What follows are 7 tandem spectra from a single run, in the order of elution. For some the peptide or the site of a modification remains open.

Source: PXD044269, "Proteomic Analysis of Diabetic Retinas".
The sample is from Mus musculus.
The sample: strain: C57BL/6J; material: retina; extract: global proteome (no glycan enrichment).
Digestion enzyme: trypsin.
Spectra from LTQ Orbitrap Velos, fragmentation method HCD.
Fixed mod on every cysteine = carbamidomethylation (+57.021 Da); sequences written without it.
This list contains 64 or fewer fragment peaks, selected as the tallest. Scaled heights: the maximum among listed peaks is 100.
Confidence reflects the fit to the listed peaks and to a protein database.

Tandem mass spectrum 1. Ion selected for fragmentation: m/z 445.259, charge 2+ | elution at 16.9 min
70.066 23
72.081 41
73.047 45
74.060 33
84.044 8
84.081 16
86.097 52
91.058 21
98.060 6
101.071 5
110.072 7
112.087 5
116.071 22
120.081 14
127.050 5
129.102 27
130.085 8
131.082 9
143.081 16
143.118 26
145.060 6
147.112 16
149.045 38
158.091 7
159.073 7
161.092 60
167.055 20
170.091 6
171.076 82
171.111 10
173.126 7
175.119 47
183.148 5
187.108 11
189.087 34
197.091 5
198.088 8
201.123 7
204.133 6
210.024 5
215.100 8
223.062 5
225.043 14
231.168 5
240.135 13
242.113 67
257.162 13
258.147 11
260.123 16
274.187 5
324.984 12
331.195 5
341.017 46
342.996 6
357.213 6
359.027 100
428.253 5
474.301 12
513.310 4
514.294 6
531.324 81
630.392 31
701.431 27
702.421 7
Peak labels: 175.12 is y1 +R | 274.19 is y2 +V | 474.30 is y4 +SL | 531.32 is y5 +G | 630.39 is y6 +V | 701.43 is y7 +A | 189.09 is b2 +TS | 260.12 is b3 +A | 158.09 is y1-17 | 257.16 is y2-17 | 513.31 is y5-18 | 514.29 is y5-17 | 171.08 is b2-18 | 242.11 is b3-18 | 74.06 is a1 | 161.09 is a2 | 127.05 is internal GS-18 | 143.12 is internal AV-28 | 145.06 is internal GS | 171.11 is internal AV | 173.13 is internal SL-28 | 201.12 is internal SL | 357.21 is internal VGSL | 72.08 is imm. V | 86.10 is imm. L/I | 112.09 is imm. R-17
Putative peptide: TSAVGSLVR (0.99)
Theoretical neutral mass: 888.5029 Da | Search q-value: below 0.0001

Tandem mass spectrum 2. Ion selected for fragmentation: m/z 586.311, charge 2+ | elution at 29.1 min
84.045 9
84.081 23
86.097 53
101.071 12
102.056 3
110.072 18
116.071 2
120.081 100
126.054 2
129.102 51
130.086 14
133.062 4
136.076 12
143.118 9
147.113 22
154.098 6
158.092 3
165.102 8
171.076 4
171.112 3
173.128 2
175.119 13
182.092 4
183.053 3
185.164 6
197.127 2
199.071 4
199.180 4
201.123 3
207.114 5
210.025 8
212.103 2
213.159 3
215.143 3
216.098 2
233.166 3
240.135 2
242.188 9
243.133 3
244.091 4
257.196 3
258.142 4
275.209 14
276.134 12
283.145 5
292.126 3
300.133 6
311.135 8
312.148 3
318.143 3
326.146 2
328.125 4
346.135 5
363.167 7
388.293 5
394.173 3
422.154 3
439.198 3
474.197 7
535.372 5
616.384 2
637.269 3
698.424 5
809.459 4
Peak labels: 147.11 is y1 +K | 275.21 is y2 +K | 388.29 is y3 +L | 698.42 is y5 +YF | 199.07 is b2 +[Gln->pyro-Glu]-QS | 346.14 is b3 +F | 474.20 is b4 +Q | 637.27 is b5 +Y | 129.10 is y1-18 | 130.09 is y1-17 | 257.20 is y2-18 | 809.46 is y6-17 | 328.13 is b3-18 | 84.05 is a1 | 171.08 is a2 | 318.14 is a3 | 242.19 is internal LK | 276.13 is internal FQ | 363.17 is internal SFQ | 439.20 is internal FQY | 84.08 is imm. K-17 | 86.10 is imm. L/I | 101.07 is imm. Q | 120.08 is imm. F | 136.08 is imm. Y
Putative peptide: [Gln->pyro-Glu]-QSFQYFLKK (0.99)
Theoretical neutral mass: 1170.6073 Da | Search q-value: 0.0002

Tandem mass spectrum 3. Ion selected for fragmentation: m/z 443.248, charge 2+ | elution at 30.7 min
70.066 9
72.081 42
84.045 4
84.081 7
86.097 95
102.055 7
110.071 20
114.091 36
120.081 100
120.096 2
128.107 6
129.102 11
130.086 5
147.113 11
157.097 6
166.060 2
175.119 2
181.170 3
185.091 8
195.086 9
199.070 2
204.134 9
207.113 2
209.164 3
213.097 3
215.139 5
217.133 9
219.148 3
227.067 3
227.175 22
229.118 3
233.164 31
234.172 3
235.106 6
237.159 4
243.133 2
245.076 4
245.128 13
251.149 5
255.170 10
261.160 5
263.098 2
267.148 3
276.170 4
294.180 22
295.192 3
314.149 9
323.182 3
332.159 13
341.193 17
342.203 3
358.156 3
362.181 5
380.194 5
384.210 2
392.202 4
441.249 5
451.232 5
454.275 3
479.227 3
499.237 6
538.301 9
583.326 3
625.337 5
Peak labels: 147.11 is y1 +K | 294.18 is y2 +F | 441.25 is y3 +F | 538.30 is y4 +P | 625.34 is y5 +S | 261.16 is b2 +LF | 129.10 is y1-18 | 130.09 is y1-17 | 276.17 is y2-18 | 233.16 is a2 | 157.10 is internal SP-28 | 185.09 is internal SP | 207.11 is internal FS-28 | 217.13 is internal PF-28 | 235.11 is internal FS | 245.13 is internal PF | 314.15 is internal FSP-18 | 332.16 is internal FSP | 479.23 is internal FSPF | 70.07 is imm. P | 84.08 is imm. K-17 | 86.10 is imm. L/I | 120.08 is imm. F
Putative peptide: LFSPFFK (0.99)
Theoretical neutral mass: 884.4796 Da | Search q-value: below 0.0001

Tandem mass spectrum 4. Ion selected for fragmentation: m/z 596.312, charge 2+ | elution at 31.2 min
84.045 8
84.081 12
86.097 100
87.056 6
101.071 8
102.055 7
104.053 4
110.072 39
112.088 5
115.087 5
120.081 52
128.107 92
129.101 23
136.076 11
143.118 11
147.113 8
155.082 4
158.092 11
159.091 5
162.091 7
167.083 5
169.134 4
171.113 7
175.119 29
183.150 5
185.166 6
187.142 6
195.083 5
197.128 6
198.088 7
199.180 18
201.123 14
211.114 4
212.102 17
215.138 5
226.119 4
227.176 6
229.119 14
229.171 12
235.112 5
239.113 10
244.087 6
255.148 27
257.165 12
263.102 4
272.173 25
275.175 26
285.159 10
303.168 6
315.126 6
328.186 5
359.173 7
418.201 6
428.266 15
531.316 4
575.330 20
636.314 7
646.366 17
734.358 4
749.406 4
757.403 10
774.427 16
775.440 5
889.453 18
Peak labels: 175.12 is y1 +R | 272.17 is y2 +P | 428.27 is y4 +GV | 575.33 is y5 +F | 646.37 is y6 +A | 774.43 is y7 +Q | 889.45 is y8 +D | 303.17 is b2 +[Acetyl]-LF | 418.20 is b3 +D | 158.09 is y1-17 | 255.15 is y2-17 | 757.40 is y7-17 | 285.16 is b2-18 | 128.11 is a1 | 275.18 is a2 | 169.13 is internal VP-28 | 197.13 is internal VP | 263.10 is internal FD | 84.05 is imm. Q-17 | 86.10 is imm. L/I | 101.07 is imm. Q | 112.09 is imm. R-17 | 120.08 is imm. F
Putative peptide: [Acetyl]-LFDQAFGVPR (0.99)
Theoretical neutral mass: 1190.6084 Da | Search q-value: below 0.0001

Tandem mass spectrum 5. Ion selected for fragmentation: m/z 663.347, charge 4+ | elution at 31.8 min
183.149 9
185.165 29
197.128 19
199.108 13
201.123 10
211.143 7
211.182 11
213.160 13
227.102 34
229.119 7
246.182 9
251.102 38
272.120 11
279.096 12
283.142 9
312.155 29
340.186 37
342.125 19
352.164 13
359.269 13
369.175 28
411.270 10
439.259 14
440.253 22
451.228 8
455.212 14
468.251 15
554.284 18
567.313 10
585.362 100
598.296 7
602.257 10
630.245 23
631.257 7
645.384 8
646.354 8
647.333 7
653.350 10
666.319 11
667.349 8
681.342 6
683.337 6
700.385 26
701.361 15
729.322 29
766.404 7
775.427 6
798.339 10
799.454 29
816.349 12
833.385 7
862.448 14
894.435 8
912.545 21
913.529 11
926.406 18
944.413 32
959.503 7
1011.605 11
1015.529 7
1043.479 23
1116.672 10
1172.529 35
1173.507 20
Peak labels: 246.18 is y2 +VK | 359.27 is y3 +L | 585.36 is y5 +PE | 700.39 is y6 +D | 799.45 is y7 +V | 912.55 is y8 +L | 1011.61 is y9 +V | 279.10 is b2 +DY | 630.25 is b5 +VDH | 729.32 is b6 +V | 816.35 is b7 +S | 944.41 is b8 +Q | 1043.48 is b9 +V | 1172.53 is b10 +E | 798.34 is b7-18 | 926.41 is b8-18 | 251.10 is a2 | 602.26 is a5 | 185.17 is internal VL-28 | 197.13 is internal PV | 199.11 is internal EP-28 | 201.12 is internal VE-28 | 213.16 is internal VL | 227.10 is internal EP | 229.12 is internal VE | 312.16 is internal PVD | 340.19 is internal PEL | 352.16 is internal VDH | 369.18 is internal PVDG | 439.26 is internal PELV | 451.23 is internal VDHV | 455.21 is internal DPEL | 567.31 is internal PVDGVV
Putative peptide: DYVDHVSQVEPVDGVVLVDPELVK (0.99)
Theoretical neutral mass: 2649.3538 Da | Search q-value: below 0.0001

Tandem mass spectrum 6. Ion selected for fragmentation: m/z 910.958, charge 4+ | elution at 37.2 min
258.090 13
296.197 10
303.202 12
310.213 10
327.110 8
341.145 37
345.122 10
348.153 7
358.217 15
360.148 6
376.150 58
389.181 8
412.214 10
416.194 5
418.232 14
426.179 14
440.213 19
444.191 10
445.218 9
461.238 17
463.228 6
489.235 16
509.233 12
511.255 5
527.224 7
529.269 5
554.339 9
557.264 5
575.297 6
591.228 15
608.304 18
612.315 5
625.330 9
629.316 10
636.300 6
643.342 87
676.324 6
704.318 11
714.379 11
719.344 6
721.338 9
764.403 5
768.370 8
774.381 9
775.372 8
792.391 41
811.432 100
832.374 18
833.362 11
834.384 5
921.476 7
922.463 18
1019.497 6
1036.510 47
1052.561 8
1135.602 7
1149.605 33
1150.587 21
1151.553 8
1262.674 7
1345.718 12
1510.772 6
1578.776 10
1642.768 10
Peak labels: 303.20 is y3 +VGK | 418.23 is y4 +D | 643.34 is y6 +PQ | 714.38 is y7 +A | 811.43 is y8 +P | 1052.56 is y10 +LQ | 1642.77 is y15 | 629.32 is b6 | 792.39 is b7 +Y | 445.22 is b8^2+ +P | 1036.51 is b9 +F | 1149.61 is b10 +L | 575.30 is b10^2+ | 1262.67 is b11 +L | 1510.77 is b13 +TF | 529.27 is y5-17 | 625.33 is y6-18 | 921.48 is y9-18 | 922.46 is y9-17 | 461.24 is y9-18^2+ | 1135.60 is y11-64 | 511.26 is b5-17 | 774.38 is b7-18 | 775.37 is b7-17 | 1019.50 is b9-17 | 1345.72 is b12-18 | 258.09 is internal PC | 327.11 is internal PCS-18 | 341.15 is internal PQD | 345.12 is internal PCS | 376.15 is internal PDY | 440.21 is internal PQDV | 444.19 is internal PCSV | 489.24 is internal PDYL | 509.23 is internal PAPQD | 591.23 is internal PCSVM[Oxidation] | 608.30 is internal PAPQDV
Putative peptide: KLGDNTYPFLLTFPDYLPCSVM[Oxidation]LQPAPQDVGK (0.90)
Theoretical neutral mass: 3639.7993 Da | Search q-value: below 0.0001

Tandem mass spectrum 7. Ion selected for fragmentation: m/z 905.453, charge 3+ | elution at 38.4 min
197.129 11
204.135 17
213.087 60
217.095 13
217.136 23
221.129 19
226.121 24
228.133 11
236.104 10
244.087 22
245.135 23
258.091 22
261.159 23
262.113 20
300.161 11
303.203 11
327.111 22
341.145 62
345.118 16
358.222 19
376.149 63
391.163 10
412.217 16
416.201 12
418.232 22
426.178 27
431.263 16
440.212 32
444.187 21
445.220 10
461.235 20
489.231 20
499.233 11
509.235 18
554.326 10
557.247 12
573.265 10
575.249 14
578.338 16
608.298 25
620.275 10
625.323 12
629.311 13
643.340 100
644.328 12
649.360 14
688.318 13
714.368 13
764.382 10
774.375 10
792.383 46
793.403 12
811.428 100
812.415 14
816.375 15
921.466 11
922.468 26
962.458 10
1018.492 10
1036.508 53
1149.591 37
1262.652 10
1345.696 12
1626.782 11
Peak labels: 261.16 is y2 +NK | 431.26 is y4 +GL | 578.34 is y5 +F | 649.36 is y6 +A | 391.16 is b3 +FNE
Putative peptide: FNENITFGQLGTFTHNMLAFGLNK (0.60); anything else (0.40)